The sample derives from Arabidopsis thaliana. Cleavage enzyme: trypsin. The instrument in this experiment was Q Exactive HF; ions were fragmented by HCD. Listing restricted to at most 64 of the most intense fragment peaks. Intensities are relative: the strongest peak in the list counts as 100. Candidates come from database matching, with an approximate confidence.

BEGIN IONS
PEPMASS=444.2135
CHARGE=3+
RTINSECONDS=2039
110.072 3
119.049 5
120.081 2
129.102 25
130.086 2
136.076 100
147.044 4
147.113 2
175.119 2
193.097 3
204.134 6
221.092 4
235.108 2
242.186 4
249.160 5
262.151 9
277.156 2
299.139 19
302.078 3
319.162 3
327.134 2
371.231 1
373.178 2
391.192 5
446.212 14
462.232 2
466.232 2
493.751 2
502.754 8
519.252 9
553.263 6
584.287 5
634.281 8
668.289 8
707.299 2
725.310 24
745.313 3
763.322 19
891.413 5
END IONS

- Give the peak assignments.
  imm(Y) (136.076); y1 (175.119); int LK (242.186); int YL-CO (249.160); y2 (262.151); int YL (277.156); a2 (299.139); b2 (327.134); int LKE (371.231); y3 (391.192); y8++ (446.212); y4 (462.232); y9-H2O++ (493.751); y9++ (502.754); y5 (519.252); y10++ (584.287); y6 (634.281); y7-H2O (745.313); y7 (763.322); y8 (891.413)

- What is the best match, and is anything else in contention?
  {"YYLKEDGAESR": "99%"}
Likely interfering peptide: YGDSFDGK, 2+, precursor 444.69. Ions: y1 (147.113); y2 (204.134); b2 (221.092); y3 (319.162); y4 (466.232); y5 (553.263); y6 (668.289); y7 (725.310)